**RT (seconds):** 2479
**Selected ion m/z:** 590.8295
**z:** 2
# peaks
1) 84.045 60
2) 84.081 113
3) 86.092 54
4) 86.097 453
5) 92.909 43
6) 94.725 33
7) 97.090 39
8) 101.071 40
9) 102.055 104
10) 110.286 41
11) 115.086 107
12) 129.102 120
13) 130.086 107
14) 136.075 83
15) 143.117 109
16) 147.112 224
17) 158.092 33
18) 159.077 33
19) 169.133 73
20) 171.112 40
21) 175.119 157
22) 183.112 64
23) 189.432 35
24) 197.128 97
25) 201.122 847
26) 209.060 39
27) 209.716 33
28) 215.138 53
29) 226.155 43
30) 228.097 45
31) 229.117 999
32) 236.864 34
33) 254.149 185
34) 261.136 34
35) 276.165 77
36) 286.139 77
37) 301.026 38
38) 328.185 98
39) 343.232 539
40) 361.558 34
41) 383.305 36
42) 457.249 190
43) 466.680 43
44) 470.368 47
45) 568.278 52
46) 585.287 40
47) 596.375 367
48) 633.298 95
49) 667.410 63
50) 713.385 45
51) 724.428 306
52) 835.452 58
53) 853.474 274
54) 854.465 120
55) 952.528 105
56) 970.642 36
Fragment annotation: 147.112 [y(1)] | 343.232 [y(3)] | 596.375 [y(5)] | 667.410 [y(6)] | 724.428 [y(7)] | 853.474 [y(8)] | 229.117 [b(2)] | 328.185 [b(3)] | 585.287 [b(6)] | 129.102 [y(1)-H2O] | 130.086 [y(1)-NH3] | 201.122 [a(2)] | 169.133 [internal PV-CO] | 197.128 [internal PV] | 226.155 [internal PK[Formyl]-CO] | 254.149 [internal PK[Formyl]] | 286.139 [internal VEG] | 84.045 [Imm-E-H2O] | 84.081 [Imm-K-NH3] | 86.097 [Imm-L/I] | 102.055 [Imm-E]
Assignment: DLVEGAPK[Formyl]PVK (good)
Modified residues: formylation on K8
Molecular formula: C53H89N13O17
Error: -4.6 ppm
Matched intensity: 71%
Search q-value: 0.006
Protein match: Multifunctional fusion protein (rplJL, A0A0K2G9H7)
Species: Nitrospira moscoviensis

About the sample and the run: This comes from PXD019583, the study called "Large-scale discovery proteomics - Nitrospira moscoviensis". Organism(s): Nitrospira moscoviensis. Proteins were proteolysed with trypsin. Instrument = Q Exactive.